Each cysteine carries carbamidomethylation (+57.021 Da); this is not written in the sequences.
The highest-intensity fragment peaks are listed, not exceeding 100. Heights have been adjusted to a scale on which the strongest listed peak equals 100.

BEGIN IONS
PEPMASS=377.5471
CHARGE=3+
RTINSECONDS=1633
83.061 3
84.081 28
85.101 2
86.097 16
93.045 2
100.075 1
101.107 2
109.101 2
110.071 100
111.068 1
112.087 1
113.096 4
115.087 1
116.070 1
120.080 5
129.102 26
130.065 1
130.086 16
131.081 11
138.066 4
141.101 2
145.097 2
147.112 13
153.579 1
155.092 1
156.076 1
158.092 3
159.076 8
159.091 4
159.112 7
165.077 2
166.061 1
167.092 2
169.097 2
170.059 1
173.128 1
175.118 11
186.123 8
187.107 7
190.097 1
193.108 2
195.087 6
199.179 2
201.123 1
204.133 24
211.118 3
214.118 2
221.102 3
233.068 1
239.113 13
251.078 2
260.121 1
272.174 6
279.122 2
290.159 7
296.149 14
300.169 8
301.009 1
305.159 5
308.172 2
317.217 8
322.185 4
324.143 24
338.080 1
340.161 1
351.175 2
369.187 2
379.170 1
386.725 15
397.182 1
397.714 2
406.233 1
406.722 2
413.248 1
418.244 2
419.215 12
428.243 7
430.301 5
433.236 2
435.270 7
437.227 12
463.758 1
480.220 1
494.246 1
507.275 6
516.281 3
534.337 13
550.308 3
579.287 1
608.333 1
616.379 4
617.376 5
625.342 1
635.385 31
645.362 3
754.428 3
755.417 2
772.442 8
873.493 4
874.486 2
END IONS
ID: VSATHTVIFR
Probability correct: 99%
Formula: C51H83N15O14; Monoisotopic mass: 1129.6244 Da; Bond coverage: 9 of 9; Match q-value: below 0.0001; Species: Nitrospira moscoviensis; Observed mass: 1129.619 Da
Fragment assignments: imm(L/I) at 86.10; imm(H) at 110.07; imm(R-NH3) at 112.09; imm(F) at 120.08; SA-CO internal at 131.08; y1-NH3 at 158.09; SA internal at 159.08; a2 at 159.11; b2-H2O at 169.10; TV-CO internal at 173.13; y1 at 175.12; b2 at 187.11; TV internal at 201.12; TH-CO internal at 211.12; TH-H2O internal at 221.10; TH internal at 239.11; SAT internal at 260.12; y2-NH3 at 305.16; y2 at 322.19; THT internal at 340.16; y6++ at 386.73; SATH internal at 397.18; y3-NH3 at 418.24; y7-H2O++ at 428.24; y3 at 435.27; y8-H2O++ at 463.76; y9-H2O++ at 507.28; y9++ at 516.28; y4 at 534.34; b6-H2O at 579.29; y5-H2O at 617.38; y5 at 635.39; y6-H2O at 754.43; y6-NH3 at 755.42; y6 at 772.44; y7 at 873.49

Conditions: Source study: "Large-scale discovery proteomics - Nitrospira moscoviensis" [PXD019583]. Sample: Nitrospira moscoviensis. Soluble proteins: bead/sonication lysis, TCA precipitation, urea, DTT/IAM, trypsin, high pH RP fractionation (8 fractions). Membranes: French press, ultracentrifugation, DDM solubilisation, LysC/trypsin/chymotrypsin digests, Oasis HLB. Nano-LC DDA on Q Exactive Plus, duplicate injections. Protein cleavage by trypsin.